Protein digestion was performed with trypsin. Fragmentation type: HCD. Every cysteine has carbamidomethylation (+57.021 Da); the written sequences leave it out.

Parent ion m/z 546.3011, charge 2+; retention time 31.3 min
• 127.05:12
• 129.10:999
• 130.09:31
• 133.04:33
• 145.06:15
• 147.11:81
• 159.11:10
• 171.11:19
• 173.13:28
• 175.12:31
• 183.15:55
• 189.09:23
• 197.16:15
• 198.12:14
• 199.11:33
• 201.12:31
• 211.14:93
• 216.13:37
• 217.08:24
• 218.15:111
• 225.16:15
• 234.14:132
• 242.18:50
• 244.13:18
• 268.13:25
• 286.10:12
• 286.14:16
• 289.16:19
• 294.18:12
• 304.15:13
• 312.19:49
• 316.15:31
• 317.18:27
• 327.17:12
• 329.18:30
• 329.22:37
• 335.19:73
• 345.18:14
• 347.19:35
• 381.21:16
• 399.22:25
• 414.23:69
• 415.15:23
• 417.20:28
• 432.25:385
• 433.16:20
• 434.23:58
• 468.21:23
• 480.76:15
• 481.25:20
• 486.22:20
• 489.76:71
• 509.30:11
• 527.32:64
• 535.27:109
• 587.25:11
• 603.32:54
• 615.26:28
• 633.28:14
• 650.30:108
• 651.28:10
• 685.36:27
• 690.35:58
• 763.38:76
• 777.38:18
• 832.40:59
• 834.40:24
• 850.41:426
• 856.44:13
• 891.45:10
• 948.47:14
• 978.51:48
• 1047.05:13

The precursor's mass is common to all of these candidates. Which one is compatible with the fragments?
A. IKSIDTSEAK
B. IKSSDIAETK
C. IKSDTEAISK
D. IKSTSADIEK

Pick A, IKSIDTSEAK. The counts of b and y ions that match are 12 for A, 7 for B, 8 for C and 7 for D.

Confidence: secure, 99%
Annotated peaks:
129.10,y1-H2O
130.09,y1-NH3
147.11,y1
201.12,y2-NH3
218.15,y2
225.16,b2-NH3
242.18,b2
312.19,b3-NH3
316.15,internal SID
329.18,y3-H2O
329.22,b3
347.19,y3
417.20,y4-NH3
433.16,internal DTSE
434.23,y4
480.76,y9-H2O(2+)
481.25,y9-NH3(2+)
489.76,y9(2+)
535.27,y5
633.28,y6-NH3
650.30,y6
763.38,y7
832.40,y8-H2O
850.41,y8
856.44,b8-H2O
978.51,y9